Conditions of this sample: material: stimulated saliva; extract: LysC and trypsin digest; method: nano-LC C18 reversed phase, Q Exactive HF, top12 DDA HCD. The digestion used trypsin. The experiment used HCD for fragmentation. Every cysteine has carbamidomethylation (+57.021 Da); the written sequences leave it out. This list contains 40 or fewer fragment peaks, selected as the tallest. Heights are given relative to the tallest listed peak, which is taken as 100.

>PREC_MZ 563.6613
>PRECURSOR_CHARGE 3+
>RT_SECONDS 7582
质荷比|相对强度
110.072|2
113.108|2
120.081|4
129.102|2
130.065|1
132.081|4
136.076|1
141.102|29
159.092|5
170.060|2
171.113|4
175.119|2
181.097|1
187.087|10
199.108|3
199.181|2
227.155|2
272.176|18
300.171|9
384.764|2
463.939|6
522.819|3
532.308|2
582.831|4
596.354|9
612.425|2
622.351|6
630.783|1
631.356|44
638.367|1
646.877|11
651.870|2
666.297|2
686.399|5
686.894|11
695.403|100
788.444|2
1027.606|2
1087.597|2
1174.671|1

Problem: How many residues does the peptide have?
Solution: It has 13 residues.

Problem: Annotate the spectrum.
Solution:
| m/z | ion |
|---|---|
| 695.403 | y11^2 |
| 272.176 | a2 |
| 646.877 | y10^2 |
| 686.894 | y11-17^2 |
| 596.354 | y9^2 |
| 300.171 | b2 |
| 463.939 | y11^3 |
| 686.399 | y11-18^2 |
| 159.092 | immonium W |
| 120.081 | immonium F |
| 171.113 | int(PT-28) |
| 199.108 | int(PT) |
| 522.819 | y8^2 |
| 612.425 | y5 |
| 788.444 | y12^2 |
| 129.102 | y1-18 |
| 1027.606 | y8-17 |
| 384.764 | y6^2 |
| 638.367 | y10-17^2 |
| 1174.671 | y9-17 |
| 181.097 | int(PT-18) |

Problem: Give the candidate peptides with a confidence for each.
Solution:
1. LWPTFFERPLVRK (almost certain, 99%)